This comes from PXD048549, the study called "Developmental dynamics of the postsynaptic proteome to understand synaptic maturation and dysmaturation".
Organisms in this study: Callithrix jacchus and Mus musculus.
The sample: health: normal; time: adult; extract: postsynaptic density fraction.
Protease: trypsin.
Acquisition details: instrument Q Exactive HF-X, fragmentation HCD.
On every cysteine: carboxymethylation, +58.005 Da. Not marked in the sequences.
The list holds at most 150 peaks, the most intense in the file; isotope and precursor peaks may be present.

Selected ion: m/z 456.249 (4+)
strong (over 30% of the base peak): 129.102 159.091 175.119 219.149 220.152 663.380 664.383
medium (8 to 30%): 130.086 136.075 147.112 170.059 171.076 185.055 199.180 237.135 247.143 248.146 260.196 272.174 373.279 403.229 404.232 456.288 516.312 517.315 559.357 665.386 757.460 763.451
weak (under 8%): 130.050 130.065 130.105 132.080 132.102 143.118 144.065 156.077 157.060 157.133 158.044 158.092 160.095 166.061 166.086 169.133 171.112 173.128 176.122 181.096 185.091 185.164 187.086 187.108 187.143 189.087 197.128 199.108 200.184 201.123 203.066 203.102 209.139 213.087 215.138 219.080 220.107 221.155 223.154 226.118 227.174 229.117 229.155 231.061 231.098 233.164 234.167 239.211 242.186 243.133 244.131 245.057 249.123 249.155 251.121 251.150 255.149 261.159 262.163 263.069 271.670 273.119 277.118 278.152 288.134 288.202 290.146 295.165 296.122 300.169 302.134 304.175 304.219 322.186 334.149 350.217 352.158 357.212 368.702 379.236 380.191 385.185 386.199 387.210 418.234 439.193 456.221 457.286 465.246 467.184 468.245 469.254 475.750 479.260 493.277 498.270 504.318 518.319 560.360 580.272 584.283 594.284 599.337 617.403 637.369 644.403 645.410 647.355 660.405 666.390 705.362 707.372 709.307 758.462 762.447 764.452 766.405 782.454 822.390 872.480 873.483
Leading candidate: N[Deamidated]DVHLEIKDPTWIIK
Match confidence: almost certain
Not ruled out: none found
Chemical formula: C84H132N20O25
Share of listed intensity explained: 21%
Bond coverage: 12 of 14
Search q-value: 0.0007
From protein: Neuronal cell adhesion molecule (NRCAM, A0A8I3WRY7)
Location: 536-550
Neutral mass: 1820.967 Da
Residues the ladder does not order: N1-D2, V3-H4
Labelled peaks: 147.112 [y_1 +K]; 260.196 [y_2 +I]; 373.279 [y_3 +I]; 187.143 [y_3++]; 559.357 [y_4 +W]; 660.405 [y_5 +T]; 757.460 [y_6 +P]; 379.236 [y_6++]; 872.480 [y_7 +D]; 231.061 [b_2 +N[Deamidated]D]; 467.184 [b_4 +VH]; 580.272 [b_5 +L]; 709.307 [b_6 +E]; 822.390 [b_7 +I]; 475.750 [b_8++ +K]; 129.102 [y_1-H2O]; 130.086 [y_1-NH3]; 242.186 [y_2-H2O]; 271.670 [y_4-NH3++]; 203.066 [a_2]; 302.134 [a_3]; 439.193 [a_4]; 159.091 [W immonium]; 160.095 [W immonium 13C]; 560.360 [y_4 13C]; 758.462 [y_6 13C]; 873.483 [y_7 13C]